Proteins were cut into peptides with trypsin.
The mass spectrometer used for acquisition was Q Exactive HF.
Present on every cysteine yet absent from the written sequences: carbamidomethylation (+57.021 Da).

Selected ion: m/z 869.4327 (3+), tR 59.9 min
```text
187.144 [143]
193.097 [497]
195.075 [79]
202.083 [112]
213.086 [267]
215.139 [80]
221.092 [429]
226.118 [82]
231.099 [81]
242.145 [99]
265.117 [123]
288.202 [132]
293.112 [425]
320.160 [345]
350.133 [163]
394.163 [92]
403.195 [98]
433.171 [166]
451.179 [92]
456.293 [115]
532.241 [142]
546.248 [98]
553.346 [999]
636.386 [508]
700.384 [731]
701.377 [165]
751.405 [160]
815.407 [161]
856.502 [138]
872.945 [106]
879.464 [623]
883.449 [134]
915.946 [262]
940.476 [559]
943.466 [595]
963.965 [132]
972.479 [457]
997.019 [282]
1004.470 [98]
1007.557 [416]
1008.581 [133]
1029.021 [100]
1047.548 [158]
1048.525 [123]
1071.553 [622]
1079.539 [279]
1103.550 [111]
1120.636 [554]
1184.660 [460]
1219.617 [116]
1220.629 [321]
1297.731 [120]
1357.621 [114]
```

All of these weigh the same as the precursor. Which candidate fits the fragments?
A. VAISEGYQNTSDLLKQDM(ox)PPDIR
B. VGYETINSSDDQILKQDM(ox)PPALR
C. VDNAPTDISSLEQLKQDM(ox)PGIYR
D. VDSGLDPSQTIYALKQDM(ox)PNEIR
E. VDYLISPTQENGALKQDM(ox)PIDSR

Option B: VGYETINSSDDQILKQDM(ox)PPALR.

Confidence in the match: 99%
Marked peaks: [(553.346, "y5"), (700.384, "y6"), (879.464, "y8-CH4SO"), (1071.553, "y9"), (943.466, "y8"), (940.476, "y17-CH4SO^2"), (636.386, "y6-CH4SO"), (972.479, "y17^2"), (1007.557, "y9-CH4SO"), (320.160, "b3"), (997.019, "y18-CH4SO^2"), (1079.539, "y19^2"), (350.133, "int. GYE"), (815.407, "y7"), (751.405, "y7-CH4SO"), (1047.548, "y19-CH4SO^2"), (532.241, "b5-H2O"), (963.965, "y17-NH3^2"), (288.202, "y2"), (1297.731, "y11"), (456.293, "y4"), (1029.021, "y18^2"), (394.163, "int. YET"), (451.179, "int. GYET")]